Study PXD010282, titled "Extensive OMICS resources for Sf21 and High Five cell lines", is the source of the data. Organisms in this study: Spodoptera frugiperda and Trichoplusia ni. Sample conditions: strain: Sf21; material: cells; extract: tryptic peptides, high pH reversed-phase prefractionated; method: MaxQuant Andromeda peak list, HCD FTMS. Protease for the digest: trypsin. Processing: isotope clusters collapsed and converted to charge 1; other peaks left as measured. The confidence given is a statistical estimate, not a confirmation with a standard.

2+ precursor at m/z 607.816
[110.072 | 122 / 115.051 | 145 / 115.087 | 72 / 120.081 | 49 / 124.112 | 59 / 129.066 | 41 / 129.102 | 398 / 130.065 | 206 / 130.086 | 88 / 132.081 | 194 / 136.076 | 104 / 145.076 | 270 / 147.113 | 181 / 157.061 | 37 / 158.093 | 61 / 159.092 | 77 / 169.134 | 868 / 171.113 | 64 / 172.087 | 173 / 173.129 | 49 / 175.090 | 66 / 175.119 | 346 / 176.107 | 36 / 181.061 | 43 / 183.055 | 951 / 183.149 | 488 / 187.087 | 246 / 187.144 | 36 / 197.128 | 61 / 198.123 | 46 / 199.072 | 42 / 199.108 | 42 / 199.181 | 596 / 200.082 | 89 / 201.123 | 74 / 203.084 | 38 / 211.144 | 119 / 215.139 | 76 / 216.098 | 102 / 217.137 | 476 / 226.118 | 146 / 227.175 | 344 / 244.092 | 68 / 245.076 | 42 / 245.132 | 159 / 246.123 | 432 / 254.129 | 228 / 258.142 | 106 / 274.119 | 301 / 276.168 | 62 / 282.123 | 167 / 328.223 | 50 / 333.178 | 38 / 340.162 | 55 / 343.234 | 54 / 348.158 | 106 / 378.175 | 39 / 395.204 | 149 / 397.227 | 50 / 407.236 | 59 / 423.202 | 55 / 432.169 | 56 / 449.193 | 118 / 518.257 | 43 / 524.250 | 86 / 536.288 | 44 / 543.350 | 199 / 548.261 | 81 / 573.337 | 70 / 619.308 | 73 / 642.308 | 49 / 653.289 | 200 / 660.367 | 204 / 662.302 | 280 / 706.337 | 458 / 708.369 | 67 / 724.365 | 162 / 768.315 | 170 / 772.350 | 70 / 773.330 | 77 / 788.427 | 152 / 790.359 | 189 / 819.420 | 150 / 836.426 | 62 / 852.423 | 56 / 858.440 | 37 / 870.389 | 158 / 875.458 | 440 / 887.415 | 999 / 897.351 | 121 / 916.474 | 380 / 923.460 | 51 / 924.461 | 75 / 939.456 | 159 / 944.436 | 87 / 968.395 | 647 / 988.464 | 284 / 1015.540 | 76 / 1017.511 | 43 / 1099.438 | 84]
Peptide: LITPQNVNC[Carbamidomethyl]R
Confidence: confident, 99%
Mods: carbamidomethylation on C9
Matched intensity: 22%
Observed mass: 1213.617 Da
Fragment assignments:
175.119 y1
449.193 y3
548.261 y4
662.302 y5
790.359 y6
887.415 y7
988.464 y8
227.175 b2
328.223 b3
158.093 y1-NH3
432.169 y3-NH3
773.330 y6-NH3
870.389 y7-NH3
199.181 a2
340.162 internal PQN